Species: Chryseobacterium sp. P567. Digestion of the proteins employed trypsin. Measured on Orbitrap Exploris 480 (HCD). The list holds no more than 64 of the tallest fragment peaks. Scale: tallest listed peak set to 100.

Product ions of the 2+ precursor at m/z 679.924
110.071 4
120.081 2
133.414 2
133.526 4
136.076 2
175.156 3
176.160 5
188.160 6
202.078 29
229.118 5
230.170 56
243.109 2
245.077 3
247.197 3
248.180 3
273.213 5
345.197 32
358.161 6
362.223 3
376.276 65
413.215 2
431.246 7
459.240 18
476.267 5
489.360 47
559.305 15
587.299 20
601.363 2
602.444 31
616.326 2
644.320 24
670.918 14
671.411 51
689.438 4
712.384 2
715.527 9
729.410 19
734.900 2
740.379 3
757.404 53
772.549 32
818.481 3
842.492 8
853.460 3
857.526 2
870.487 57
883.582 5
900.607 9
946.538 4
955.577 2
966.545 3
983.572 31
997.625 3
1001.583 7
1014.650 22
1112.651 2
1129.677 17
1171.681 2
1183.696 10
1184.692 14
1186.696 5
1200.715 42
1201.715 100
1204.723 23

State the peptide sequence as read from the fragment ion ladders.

Taking the precursor at m/z 679.924 with its charge of 2+, we get a neutral mass of 1357.833 Da.

y series (read from the C-terminus; start 19.018, water plus a proton):
y1 376.276: +357.258 = K(+229.16)
y2 489.360: +113.084 = L/I
y3 602.444: +113.084 = L/I
y4 715.527: +113.083 = L/I
y5 772.549: +57.022 = G
y6 900.607: +128.058 = Q
y7 1014.650: +114.043 = N
Between the last y ion and the whole peptide (MH+): 344.19 = D with the terminal +229.16

The b ions, taken from the N-terminus, build up from a proton (1.007):
b1 345.197: +344.190 = D with the terminal +229.16
b2 459.240: +114.043 = N
b3 587.299: +128.059 = Q
b4 644.320: +57.021 = G
b5 757.404: +113.084 = L/I
b6 870.487: +113.083 = L/I
b7 983.572: +113.085 = L/I
How far from the last b ion to MH+ minus water? 357.26 = K(+229.16)

The match is [+229.1629]-DNQGLIIK[+229.1629] (calculated mass 1357.833 Da). Telling L from I takes more than these masses.

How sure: 0.99
Explained peaks:
- y1, 376.276
- y2, 489.360
- y3, 602.444
- y4, 715.527
- y5, 772.549
- y6, 900.607
- y7, 1014.650
- b1, 345.197
- b2, 459.240
- b3, 587.299
- b4, 644.320
- b5, 757.404
- b6, 870.487
- b7, 983.572
- y6-NH3, 883.582
- y7-NH3, 997.625
- b5-NH3, 740.379
- b6-NH3, 853.460
- b7-NH3, 966.545
- a2, 431.246
- a3, 559.305
- a4, 616.326
- a5, 729.410
- a6, 842.492
- a7, 955.577
- precursor-H2O²⁺, 670.918
- precursor-NH3²⁺, 671.411
- internal-NQ, 243.109
- internal-NQGL, 413.215
- cleaved tag, 230.170